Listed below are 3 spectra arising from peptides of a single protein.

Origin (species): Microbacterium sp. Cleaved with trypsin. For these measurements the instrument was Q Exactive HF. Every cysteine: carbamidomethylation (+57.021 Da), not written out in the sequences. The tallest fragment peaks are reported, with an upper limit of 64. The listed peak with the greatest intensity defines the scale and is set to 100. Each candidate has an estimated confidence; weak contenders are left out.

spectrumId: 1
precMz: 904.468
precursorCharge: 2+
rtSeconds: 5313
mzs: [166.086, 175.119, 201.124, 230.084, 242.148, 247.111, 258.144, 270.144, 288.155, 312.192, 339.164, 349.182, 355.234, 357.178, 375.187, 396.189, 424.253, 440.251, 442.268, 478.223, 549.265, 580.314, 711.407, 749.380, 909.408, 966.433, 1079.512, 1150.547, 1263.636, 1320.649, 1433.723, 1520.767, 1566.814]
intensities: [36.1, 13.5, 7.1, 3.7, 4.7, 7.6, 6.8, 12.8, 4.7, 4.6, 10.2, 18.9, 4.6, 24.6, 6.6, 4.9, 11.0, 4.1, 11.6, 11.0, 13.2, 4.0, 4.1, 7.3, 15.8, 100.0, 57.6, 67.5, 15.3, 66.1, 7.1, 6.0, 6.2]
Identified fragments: 966.43 (y9), 1150.55 (y11), 1320.65 (y13), 1079.51 (y10), 357.18 (b4-H2O), 349.18 (y3), 909.41 (y8), 1263.64 (y12), 175.12 (y1), 549.27 (y5), 270.14 (b3-H2O), 478.22 (y4), 749.38 (y7), 201.12 (SI internal), 1433.72 (y14), 258.14 (SLG internal), 375.19 (b4), 1520.77 (y15), 242.15 (GLA internal), 288.16 (b3), 355.23 (LGLA internal), 711.41 (b8-H2O)
Sequence: SSISLGLALGCSIAESSR, 0.99

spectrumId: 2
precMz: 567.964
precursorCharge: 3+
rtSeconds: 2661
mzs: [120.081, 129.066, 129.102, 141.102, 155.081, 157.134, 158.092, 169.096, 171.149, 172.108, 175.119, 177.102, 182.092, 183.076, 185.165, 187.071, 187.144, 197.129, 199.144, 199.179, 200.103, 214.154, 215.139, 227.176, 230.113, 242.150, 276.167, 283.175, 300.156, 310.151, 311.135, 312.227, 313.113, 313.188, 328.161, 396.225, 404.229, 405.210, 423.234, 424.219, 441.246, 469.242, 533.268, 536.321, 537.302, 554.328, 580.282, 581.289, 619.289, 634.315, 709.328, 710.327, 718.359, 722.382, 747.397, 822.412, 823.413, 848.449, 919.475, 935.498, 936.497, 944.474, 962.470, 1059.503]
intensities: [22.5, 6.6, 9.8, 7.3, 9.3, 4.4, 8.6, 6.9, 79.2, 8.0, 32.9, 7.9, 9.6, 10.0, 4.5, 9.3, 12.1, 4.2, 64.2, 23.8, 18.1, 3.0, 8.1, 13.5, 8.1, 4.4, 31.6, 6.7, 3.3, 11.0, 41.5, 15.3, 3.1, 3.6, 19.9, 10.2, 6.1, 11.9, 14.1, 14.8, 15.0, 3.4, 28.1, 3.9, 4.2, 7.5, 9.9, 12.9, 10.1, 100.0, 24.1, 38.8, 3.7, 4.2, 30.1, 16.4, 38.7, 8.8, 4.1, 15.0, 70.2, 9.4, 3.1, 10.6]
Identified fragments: 634.32 (y5), 311.14 (b3-NH3), 175.12 (y1), 276.17 (y2), 747.40 (y6), 533.27 (y4), 199.18 (IL-CO internal), 328.16 (b3), 200.10 (b2), 441.25 (b4), 424.22 (b4-NH3), 423.23 (b4-H2O), 227.18 (IL internal), 187.14 (TI-CO internal), 405.21 (y3), 310.15 (b3-H2O), 1059.50 (y10-H2O), 183.08 (b2-NH3), 182.09 (b2-H2O), 944.47 (y9-H2O), 187.07 (AD internal), 848.45 (y7), 158.09 (y1-NH3), 230.11 (TQ internal), 215.14 (TI internal), 172.11 (a2), 554.33 (b5), 242.15 (QI internal), 537.30 (b5-NH3), 197.13 (TI-H2O internal), 722.38 (b7-H2O), 536.32 (b5-H2O), 313.19 (AQI internal), 300.16 (LAD internal), 214.15 (QI-CO internal)
Sequence: QAQILADGGTITQETR, 0.99
Another precursor seems to contribute: VVLLEQNYR (2+, m/z 567.32): 199.14 (b2), 312.23 (b3), 580.28 (y4), 709.33 (y5), 822.41 (y6), 935.50 (y7)

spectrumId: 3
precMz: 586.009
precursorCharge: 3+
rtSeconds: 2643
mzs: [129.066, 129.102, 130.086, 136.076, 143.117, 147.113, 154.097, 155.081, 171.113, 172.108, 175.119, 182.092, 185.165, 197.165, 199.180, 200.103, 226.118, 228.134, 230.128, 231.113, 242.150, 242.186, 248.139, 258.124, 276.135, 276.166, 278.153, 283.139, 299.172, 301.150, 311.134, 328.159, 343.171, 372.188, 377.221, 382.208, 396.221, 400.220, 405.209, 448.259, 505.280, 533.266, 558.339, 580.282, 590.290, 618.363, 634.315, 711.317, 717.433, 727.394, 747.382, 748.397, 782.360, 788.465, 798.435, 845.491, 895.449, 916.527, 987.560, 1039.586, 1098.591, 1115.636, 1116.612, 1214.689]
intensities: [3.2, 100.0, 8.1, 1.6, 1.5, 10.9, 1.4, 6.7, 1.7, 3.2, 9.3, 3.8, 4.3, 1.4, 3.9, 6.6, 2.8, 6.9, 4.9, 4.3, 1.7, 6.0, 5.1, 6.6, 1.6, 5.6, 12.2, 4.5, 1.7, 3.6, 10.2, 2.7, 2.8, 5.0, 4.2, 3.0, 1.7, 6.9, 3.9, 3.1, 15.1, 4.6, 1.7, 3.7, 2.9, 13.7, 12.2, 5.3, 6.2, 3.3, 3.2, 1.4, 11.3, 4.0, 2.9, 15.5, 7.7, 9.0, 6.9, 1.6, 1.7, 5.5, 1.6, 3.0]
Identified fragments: 129.10 (y1-H2O), 845.49 (y9), 505.28 (y5), 618.36 (y6), 278.15 (y2), 147.11 (y1), 916.53 (y10), 130.09 (y1-NH3), 228.13 (GAV internal), 987.56 (y11), 400.22 (DGKV internal), 200.10 (AAG internal), 717.43 (y7), 242.19 (b2), 377.22 (y3), 788.47 (y8), 301.15 (KDG internal), 448.26 (y4), 1214.69 (y13), 328.16 (QAAG internal), 242.15 (IGA internal), 1098.59 (y12-NH3), 396.22 (b4-H2O), 299.17 (VQA internal), 1039.59 (b11)
Sequence: IKDGKVQAAGAVIGAVMK, 0.99

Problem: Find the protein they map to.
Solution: Aspartyl/glutamyl-tRNA(Asn/Gln) amidotransferase subunit B (gatB, A0AAJ5VEL0, Microbacterium maritypicum).

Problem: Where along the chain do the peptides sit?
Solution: SSISLGLALGCSIAESSR (76-93), QAQILADGGTITQETR (263-278), IKDGKVQAAGAVIGAVMK (466-483).

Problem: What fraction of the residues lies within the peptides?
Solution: Covered residues: 52/504 (10%).